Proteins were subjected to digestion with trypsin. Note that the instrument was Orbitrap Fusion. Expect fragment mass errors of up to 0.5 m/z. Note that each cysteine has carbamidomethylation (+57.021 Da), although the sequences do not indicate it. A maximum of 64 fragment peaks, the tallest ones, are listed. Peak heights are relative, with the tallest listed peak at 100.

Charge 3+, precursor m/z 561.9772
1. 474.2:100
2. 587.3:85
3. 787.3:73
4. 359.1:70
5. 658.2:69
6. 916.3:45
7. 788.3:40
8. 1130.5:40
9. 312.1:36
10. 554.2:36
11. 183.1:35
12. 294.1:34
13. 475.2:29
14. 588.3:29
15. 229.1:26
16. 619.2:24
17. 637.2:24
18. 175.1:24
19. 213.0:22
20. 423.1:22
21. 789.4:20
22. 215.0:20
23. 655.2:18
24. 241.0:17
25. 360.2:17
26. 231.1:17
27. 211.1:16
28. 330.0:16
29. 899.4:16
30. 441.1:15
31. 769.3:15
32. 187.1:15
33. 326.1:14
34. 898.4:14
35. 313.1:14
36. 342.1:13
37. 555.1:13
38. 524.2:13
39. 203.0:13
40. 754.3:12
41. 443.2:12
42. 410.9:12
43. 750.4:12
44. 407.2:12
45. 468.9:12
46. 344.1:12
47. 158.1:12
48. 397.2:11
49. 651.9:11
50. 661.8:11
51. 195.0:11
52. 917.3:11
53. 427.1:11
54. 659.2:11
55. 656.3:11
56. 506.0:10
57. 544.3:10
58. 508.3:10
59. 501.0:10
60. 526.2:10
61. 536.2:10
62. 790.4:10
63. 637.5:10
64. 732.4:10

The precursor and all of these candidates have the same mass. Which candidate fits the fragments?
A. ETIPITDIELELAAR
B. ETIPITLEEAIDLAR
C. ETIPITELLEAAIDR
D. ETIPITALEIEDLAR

Best fit: B
Matches among the b and y ions: 7 for A, 15 for B, 9 for C and 10 for D.

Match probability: 99%
Explained peaks: 175.1 [y1], 203.0 [a2], 229.1 [y2-NH3], 231.1 [b2], 294.1 [y5++], 326.1 [b3-H2O], 344.1 [b3], 359.1 [y3], 360.2 [y3 iso1], 423.1 [b4-H2O], 441.1 [b4], 474.2 [y4], 475.2 [y4 iso1], 526.2 [a5], 536.2 [b5-H2O], 554.2 [b5], 555.1 [b5 iso1], 587.3 [y5], 588.3 [y5 iso1], 637.2 [b6-H2O], 655.2 [b6], 658.2 [y6], 659.2 [y6 iso1], 750.4 [b7-H2O], 787.3 [y7], 788.3 [y7 iso1], 899.4 [y8-NH3], 916.3 [y8], 917.3 [y8 iso1], 1130.5 [y10]